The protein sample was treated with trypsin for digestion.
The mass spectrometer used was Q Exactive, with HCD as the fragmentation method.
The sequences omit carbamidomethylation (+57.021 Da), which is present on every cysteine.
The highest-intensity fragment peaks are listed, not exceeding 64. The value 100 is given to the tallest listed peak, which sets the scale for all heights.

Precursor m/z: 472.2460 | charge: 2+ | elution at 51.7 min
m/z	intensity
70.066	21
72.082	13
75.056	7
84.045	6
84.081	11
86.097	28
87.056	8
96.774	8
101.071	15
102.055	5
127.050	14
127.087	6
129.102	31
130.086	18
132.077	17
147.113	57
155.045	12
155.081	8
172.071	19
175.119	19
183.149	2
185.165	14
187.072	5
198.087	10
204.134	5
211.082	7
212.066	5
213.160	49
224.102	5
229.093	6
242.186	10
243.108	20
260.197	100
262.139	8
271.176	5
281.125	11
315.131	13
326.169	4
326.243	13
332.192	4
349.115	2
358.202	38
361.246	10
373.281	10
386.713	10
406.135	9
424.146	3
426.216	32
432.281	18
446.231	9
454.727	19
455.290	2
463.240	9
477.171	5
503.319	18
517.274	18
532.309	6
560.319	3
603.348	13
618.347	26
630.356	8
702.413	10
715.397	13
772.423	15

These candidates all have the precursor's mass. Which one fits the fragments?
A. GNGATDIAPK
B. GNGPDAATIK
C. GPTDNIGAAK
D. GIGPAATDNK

The peptide is GNGPDAATIK (B).

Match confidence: 0.99
Explained peaks: y2 (260.197), y1 (147.113), y7(2+) (358.202), y1-H2O (129.102), imm(L/I) (86.097), y6 (618.347), imm(P) (70.066), b2 (172.071), y1-NH3 (130.086), y5 (503.319), y4 (432.281), y8 (772.423), y7 (715.397), b2-NH3 (155.045), imm(K-NH3) (84.081), y8(2+) (386.713), y2-H2O (242.186), y3 (361.246), precursor-H2O(2+) (463.240), imm(N) (87.056), internal GP (155.081), b3-H2O (211.082), b3 (229.093), internal GP-CO (127.087), internal DA (187.072), b3-NH3 (212.066), b5-NH3 (424.146)